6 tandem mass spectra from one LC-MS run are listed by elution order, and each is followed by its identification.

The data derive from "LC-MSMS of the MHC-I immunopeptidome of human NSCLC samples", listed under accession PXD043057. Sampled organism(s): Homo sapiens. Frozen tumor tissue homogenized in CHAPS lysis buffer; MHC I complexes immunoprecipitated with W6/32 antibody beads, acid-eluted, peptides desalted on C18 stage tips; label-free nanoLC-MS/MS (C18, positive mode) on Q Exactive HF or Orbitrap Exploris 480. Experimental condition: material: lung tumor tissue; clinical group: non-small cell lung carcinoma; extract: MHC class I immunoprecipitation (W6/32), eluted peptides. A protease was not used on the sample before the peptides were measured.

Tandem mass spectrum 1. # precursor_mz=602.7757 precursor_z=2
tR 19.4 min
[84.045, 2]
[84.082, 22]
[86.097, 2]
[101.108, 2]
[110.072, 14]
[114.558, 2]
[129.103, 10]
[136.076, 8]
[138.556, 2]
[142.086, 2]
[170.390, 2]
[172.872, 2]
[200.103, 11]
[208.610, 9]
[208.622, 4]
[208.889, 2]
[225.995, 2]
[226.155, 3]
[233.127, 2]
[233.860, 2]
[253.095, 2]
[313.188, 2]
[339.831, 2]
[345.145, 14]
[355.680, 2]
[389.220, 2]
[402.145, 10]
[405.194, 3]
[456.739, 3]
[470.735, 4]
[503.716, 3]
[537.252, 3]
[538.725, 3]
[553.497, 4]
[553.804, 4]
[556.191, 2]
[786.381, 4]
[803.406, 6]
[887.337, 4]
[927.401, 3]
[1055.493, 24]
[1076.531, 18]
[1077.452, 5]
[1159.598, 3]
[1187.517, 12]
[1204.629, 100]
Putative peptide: KPYQASQHDM (confidence 0.99)
Mods: none
Molecular formula: C51H77N15O17S
Precursor mass error: +2.1 ppm
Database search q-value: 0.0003
Organism: Homo sapiens
Measured neutral mass: 1203.537 Da
Peaks accounted for: {"y3": 402.15, "y9++": 538.73, "b2": 226.16, "b3": 389.22, "b7": 803.41, "b8++": 470.74, "b9": 1055.49, "b7-NH3": 786.38, "a1": 101.11, "immonium Q-NH3": 84.05, "immonium K-NH3": 84.08, "immonium H": 110.07, "immonium Y": 136.08}

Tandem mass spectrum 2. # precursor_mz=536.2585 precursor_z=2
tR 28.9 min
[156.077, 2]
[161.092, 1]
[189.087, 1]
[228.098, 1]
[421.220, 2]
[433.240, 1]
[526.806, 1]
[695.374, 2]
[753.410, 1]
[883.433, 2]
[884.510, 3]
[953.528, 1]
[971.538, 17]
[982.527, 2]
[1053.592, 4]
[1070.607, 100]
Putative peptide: STGMYVANTK (confidence 0.90)
Mods: none
Molecular formula: C45H74N12O16S
Precursor mass error: -3.9 ppm
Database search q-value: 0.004
Organism: Homo sapiens
Measured neutral mass: 1070.502 Da
Peaks accounted for: {"y4": 433.24, "y6": 695.37, "y8": 883.43, "b2": 189.09, "b3-H2O": 228.10, "a2": 161.09}

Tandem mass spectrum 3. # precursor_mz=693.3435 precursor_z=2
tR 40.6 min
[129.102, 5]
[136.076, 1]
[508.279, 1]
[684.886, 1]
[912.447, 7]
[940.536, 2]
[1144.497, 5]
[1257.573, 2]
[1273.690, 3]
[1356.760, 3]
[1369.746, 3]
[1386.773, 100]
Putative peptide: KICEPGYSPTYK (confidence 0.90)
Mods: none
Molecular formula: C63H96N14O19S
Precursor mass error: +2.0 ppm
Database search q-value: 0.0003
Organism: Homo sapiens
Measured neutral mass: 1384.672 Da
Peaks accounted for: {"y4": 508.28, "y8": 912.45, "y10": 1144.50, "y11": 1257.57, "y1-H2O": 129.10, "immonium Y": 136.08}

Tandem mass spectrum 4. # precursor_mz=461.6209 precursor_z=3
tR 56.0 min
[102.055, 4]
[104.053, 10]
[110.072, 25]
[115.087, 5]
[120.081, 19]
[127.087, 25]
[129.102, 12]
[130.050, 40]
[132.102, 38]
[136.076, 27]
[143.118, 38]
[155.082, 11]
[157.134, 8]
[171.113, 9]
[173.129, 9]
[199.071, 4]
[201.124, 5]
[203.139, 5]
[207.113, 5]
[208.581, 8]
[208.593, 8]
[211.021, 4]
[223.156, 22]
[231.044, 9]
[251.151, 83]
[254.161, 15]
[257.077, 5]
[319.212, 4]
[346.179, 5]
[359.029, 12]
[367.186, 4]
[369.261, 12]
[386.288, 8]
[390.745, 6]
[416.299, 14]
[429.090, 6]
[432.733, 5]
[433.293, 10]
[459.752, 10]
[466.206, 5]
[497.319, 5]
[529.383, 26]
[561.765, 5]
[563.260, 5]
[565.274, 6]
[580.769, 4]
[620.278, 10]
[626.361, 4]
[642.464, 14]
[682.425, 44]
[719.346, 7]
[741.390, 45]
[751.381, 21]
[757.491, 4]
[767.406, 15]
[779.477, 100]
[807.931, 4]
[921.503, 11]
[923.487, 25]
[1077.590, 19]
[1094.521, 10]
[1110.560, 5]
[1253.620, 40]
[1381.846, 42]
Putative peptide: RVLQEDILLRK (confidence 0.90)
Mods: none
Molecular formula: C61H111N19O17
Precursor mass error: +0.2 ppm
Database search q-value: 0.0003
Organism: Homo sapiens
Measured neutral mass: 1381.841 Da
Peaks accounted for: {"y3": 416.30, "y4": 529.38, "y5": 642.46, "y6": 757.49, "b3": 369.26, "b4": 497.32, "b5": 626.36, "b6": 741.39, "y1-H2O": 129.10, "immonium E": 102.06}

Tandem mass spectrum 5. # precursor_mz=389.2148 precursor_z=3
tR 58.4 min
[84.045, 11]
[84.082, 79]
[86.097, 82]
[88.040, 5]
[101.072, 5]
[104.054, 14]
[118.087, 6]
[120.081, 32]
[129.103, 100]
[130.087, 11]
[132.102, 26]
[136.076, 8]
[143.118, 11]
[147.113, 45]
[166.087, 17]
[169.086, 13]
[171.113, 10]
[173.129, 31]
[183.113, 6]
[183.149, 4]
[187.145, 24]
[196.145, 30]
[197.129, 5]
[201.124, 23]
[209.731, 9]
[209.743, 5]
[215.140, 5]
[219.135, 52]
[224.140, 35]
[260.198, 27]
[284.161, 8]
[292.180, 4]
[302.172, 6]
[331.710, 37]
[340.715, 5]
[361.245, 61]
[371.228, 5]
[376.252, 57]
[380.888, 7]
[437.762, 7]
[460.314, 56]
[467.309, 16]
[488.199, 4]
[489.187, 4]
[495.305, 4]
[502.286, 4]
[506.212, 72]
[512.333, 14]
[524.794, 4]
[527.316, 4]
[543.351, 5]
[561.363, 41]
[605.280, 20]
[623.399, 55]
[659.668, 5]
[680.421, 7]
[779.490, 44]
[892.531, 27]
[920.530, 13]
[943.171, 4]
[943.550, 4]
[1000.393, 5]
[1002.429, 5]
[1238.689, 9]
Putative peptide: KMMDVTVTIK (confidence 0.99)
Mods: none
Molecular formula: C50H92N12O15S2
Precursor mass error: -1.8 ppm
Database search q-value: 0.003
Measured neutral mass: 1164.623 Da
Peaks accounted for: {"y1": 147.11, "y2": 260.20, "y3": 361.25, "y4": 460.31, "y5": 561.36, "b4": 506.21, "b5": 605.28, "y1-H2O": 129.10, "y1-NH3": 130.09, "y5-H2O": 543.35, "b4-H2O": 488.20, "b4-NH3": 489.19, "int(TVT-H2O)": 284.16, "int(TVT)": 302.17, "immonium K-NH3": 84.08, "immonium L/I": 86.10, "immonium D": 88.04, "immonium M": 104.05}

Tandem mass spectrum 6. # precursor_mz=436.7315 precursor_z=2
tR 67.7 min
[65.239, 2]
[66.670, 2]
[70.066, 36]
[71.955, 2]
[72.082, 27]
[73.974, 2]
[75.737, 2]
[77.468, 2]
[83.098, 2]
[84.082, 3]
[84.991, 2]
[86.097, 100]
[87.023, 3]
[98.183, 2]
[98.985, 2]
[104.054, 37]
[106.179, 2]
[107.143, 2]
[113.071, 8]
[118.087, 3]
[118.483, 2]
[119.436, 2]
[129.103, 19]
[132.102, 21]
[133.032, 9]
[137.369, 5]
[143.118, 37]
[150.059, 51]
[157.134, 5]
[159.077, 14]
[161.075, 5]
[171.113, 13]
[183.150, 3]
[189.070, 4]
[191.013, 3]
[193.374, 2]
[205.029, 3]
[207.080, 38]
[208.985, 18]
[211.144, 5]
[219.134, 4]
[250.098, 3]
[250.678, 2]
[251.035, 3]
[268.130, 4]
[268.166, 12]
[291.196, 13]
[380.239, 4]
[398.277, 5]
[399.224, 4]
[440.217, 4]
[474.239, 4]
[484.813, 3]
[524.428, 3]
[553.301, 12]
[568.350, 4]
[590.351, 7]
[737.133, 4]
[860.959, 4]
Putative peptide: LPSTPGLGM (confidence 0.98)
Mods: none
Molecular formula: C38H65N9O12S
Precursor mass error: +1.3 ppm
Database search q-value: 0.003
Organism: Homo sapiens
Measured neutral mass: 871.448 Da
Peaks accounted for: {"y1": 150.06, "y2": 207.08, "y5": 474.24, "b2": 211.14, "b4": 399.22, "b6": 553.30, "y2-H2O": 189.07, "a2": 183.15, "int(GL-CO)": 143.12, "int(GL)": 171.11, "int(PGL)": 268.17, "int(PSTPG)": 440.22, "immonium P": 70.07, "immonium L/I": 86.10, "immonium M": 104.05}